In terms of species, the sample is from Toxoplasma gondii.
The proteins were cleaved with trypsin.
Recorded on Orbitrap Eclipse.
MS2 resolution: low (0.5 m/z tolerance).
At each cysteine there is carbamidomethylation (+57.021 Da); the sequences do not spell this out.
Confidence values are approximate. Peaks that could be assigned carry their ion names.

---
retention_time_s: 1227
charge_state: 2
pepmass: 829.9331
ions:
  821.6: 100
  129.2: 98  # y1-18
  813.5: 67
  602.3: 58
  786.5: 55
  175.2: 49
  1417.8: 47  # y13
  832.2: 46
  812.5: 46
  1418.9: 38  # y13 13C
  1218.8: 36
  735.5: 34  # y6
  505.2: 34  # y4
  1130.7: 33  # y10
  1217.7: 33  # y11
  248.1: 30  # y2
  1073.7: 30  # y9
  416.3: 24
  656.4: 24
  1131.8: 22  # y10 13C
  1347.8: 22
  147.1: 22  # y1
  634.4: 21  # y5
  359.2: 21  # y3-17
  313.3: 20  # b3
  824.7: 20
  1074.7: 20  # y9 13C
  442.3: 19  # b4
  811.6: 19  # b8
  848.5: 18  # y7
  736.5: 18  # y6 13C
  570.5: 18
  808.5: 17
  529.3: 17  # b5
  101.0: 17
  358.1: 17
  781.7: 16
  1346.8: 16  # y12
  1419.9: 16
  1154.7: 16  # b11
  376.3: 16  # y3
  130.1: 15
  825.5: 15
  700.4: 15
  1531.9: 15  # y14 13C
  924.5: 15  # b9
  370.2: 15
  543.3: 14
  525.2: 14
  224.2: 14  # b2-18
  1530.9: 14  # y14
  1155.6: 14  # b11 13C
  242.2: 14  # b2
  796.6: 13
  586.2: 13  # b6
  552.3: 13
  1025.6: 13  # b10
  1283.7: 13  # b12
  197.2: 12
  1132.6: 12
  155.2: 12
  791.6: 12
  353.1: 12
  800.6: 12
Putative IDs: {"KLAESGPQLTEEQTK": 0.99}
Mods: none; Explained intensity: 48%; Protein: EF-hand domain-containing protein (TGME49_230350, A0A125YWX8); Location: 536-550; Organism: Toxoplasma gondii